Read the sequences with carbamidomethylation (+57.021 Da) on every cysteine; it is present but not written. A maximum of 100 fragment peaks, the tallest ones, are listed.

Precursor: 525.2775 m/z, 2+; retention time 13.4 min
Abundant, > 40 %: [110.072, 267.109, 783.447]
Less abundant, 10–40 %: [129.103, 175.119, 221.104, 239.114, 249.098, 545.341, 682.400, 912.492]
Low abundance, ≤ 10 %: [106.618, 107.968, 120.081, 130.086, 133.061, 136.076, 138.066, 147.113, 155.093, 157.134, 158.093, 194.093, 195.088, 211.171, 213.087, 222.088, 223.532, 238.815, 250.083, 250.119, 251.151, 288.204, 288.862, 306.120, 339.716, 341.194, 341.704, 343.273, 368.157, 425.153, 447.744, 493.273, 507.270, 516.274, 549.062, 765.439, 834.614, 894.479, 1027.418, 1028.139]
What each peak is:
y1+	175.119
y2+	288.204
y5+	545.341
y6+	682.400
y6++	341.704
y7+	783.447
y8+	912.492
b2+	267.109
b3+	368.157
y1-NH3+	158.093
y7-H2O+	765.439
y8-H2O+	894.479
y8-H2O++	447.744
b2-H2O+	249.098
b2-NH3+	250.083
a2+	239.114
precursor-H2O++	516.274
internal HG	195.088
Imm-H	110.072
Top hit: HQ[Deamidated]THGSLLR, probability 99%
Modified residues: deamidation on Q2 | Error: -0.9 ppm | Precursor neutral mass: 1048.540 Da

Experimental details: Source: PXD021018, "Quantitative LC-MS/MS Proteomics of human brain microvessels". The sample was prepared from Homo sapiens. Sample details: material: brain microvessels; extract: tryptic peptides (FASP). Protease used: trypsin. Fragmentation by HCD; spectra measured on Q Exactive HF.